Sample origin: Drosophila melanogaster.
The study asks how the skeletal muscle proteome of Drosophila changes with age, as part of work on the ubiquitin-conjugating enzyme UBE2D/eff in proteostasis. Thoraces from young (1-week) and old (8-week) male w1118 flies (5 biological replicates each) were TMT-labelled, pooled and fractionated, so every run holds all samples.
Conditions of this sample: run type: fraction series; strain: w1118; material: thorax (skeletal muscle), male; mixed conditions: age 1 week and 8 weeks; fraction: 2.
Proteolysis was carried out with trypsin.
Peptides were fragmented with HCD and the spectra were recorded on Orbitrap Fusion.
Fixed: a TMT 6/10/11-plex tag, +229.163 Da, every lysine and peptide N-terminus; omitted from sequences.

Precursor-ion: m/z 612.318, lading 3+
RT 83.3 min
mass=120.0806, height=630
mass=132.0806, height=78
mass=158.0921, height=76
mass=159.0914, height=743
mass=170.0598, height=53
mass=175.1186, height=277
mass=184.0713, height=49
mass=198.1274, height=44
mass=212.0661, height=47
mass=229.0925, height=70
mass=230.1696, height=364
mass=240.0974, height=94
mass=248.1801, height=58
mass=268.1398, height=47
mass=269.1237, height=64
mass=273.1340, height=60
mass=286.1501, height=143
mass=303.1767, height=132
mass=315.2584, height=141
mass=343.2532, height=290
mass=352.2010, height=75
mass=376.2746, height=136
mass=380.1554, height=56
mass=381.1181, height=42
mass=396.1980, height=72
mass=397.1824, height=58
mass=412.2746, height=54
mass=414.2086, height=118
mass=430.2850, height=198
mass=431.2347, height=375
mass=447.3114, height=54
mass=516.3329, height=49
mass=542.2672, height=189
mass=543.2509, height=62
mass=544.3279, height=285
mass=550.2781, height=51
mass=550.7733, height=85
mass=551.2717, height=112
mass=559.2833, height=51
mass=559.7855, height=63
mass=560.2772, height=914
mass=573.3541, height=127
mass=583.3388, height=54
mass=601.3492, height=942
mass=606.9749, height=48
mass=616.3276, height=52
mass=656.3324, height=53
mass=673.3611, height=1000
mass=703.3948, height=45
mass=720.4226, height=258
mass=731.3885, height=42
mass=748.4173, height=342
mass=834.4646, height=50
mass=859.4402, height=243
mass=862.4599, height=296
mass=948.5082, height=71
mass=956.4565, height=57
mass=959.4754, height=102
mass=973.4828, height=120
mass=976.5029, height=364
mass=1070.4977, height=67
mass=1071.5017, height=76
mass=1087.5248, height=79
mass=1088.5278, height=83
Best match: ISNGFNNWLEQQR
Confidence in the match: firm, 99%
Modified residues: only the fixed ones
Molecular formula: C78[13C]4H124N23[15N]O24
Calculated mass: 1833.9325 Da
Cleavages seen: 12 of 12
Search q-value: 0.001
Organism: Drosophila melanogaster
Order not fixed by the main ion series: none
Labelled peaks: y5 = 673.36; b4 = 601.35; y4 = 560.28; imm(W) = 159.09; imm(F) = 120.08; y3 = 431.23; tag ion = 230.17; b7 = 976.50; b5 = 748.42; b6 = 862.46; b1 = 343.25; b3 = 544.33; y1 = 175.12; a5 = 720.42; y6 = 859.44; b2 = 430.29; y4-18 = 542.27; y2-17 = 286.15; a1 = 315.26; y2 = 303.18; a4 = 573.35; y7 = 973.48; y3-17 = 414.21; b7-17 = 959.48; y8 13C = 1088.53; y8 = 1087.52; y1-17 = 158.09; y8-17 13C = 1071.50; a7 = 948.51; internal-NN = 229.09; y8-17 = 1070.50; y4-17 = 543.25; y7-17 = 956.46; b4-18 = 583.34; b2-18 = 412.27; y5-17 = 656.33; a6 = 834.46; a3 = 516.33; b5-17 = 731.39